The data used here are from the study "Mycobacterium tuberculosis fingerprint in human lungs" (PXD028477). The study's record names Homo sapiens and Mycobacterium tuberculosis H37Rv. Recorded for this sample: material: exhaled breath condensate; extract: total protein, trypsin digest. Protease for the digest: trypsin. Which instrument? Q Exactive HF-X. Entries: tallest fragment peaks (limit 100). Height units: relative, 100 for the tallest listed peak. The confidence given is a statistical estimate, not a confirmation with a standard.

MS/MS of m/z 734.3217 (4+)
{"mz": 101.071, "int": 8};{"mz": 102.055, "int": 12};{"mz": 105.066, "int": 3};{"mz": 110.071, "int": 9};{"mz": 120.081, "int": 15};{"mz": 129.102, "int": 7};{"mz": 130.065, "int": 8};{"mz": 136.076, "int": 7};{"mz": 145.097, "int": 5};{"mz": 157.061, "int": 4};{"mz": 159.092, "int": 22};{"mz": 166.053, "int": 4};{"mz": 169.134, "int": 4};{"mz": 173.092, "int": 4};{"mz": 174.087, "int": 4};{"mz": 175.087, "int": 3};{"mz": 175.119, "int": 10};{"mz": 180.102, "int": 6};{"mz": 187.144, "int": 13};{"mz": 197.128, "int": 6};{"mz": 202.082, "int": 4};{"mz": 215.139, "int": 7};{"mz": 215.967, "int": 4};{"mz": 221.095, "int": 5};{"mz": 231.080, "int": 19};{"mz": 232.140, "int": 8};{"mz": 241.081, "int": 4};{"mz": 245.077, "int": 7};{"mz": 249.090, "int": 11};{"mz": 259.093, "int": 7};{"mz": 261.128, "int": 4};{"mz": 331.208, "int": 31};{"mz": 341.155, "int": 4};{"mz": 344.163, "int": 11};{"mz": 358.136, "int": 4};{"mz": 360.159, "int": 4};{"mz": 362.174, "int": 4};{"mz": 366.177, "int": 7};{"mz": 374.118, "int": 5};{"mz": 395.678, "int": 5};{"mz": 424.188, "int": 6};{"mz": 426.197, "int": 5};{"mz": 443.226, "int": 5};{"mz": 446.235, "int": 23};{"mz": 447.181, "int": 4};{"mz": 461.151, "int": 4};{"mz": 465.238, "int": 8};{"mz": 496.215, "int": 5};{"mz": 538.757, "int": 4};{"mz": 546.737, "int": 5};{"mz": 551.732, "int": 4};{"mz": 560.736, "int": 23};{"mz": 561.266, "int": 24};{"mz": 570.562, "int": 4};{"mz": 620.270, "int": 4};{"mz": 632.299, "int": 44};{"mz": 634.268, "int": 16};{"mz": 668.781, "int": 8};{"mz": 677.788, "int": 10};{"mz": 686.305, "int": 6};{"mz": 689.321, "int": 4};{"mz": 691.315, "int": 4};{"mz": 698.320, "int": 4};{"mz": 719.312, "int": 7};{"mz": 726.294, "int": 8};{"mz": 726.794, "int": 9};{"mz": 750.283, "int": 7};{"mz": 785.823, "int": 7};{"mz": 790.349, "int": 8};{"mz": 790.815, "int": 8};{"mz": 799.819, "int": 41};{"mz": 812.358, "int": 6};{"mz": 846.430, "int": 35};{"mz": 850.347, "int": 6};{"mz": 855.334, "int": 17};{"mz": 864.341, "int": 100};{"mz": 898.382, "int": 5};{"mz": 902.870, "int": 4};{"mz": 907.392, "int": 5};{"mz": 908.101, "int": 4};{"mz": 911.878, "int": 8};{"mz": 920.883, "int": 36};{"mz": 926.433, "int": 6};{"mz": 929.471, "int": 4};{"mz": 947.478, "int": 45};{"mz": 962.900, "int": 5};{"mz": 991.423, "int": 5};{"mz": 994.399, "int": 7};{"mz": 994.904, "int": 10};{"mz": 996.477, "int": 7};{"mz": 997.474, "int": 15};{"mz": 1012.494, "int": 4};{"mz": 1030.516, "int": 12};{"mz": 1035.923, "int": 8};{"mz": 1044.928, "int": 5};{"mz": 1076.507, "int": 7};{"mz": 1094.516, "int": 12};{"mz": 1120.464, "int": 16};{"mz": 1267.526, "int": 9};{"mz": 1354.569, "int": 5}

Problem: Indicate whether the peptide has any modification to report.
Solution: Yes, report oxidation on M18.

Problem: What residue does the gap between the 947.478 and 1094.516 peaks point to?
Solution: Delta = 147.038; match: methionine (M) with oxidation (residue mass 147.035).

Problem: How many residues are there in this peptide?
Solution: 27 residues.

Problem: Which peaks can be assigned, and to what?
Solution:
mz,ion
175.119,y1+ +R
232.140,y2+ +G
331.208,y3+ +V
446.235,y4+ +D
561.266,y5+ +D
632.299,y6+ +A
846.430,y8+ +IT
947.478,y9+ +T
1094.516,y10+ +M[Oxidation]
366.177,b3+ +LDH
719.312,b6+ +SEH
360.159,b6++
790.349,b7+ +A
395.678,b7++
424.188,b8++ +G
991.423,b10+ +SG
496.215,b10++
1120.464,b11+ +E
560.736,b11++
1267.526,b12+ +F
634.268,b12++
1354.569,b13+ +S
677.788,b13++
799.819,b15++ +DE
864.341,b16++ +E
920.883,b17++ +L
994.399,b18++ +M[Oxidation]
1044.928,b19++ +T
929.471,y9-H2O+
465.238,y9-H2O++
1030.516,y10-CH4SO+
1076.507,y10-H2O+
538.757,y10-H2O++
551.732,b11-H2O++
668.781,b13-H2O++
726.294,b14-H2O++
790.815,b15-H2O++
855.334,b16-H2O++
911.878,b17-H2O++
1035.923,b19-H2O++
691.315,a6+
145.097,internal TA-CO
173.092,internal TA
187.144,internal TI-CO
197.128,internal TI-H2O
202.082,internal GSG
215.139,internal TI
221.095,internal M[Oxidation]T-CO
231.080,internal M[Oxidation]T-H2O
241.081,internal EE-H2O
245.077,internal DE
249.090,internal M[Oxidation]T
259.093,internal EE
261.128,internal LM[Oxidation]
344.163,internal LM[Oxidation]T-H2O
362.174,internal LM[Oxidation]T
374.118,internal DEE
461.151,internal SDEE
102.055,immonium E
110.071,immonium H
120.081,immonium F
726.794,b14-H2O++ iso1
994.904,b18++ iso1

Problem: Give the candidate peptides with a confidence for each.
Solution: LDHSEHAGSGEFSDEELM[Oxidation]TITADDVGR (secure)

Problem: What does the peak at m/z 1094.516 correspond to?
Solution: m/z 1094.516: y10+, the last 10 residues (MTITADDVGR), charge 1+.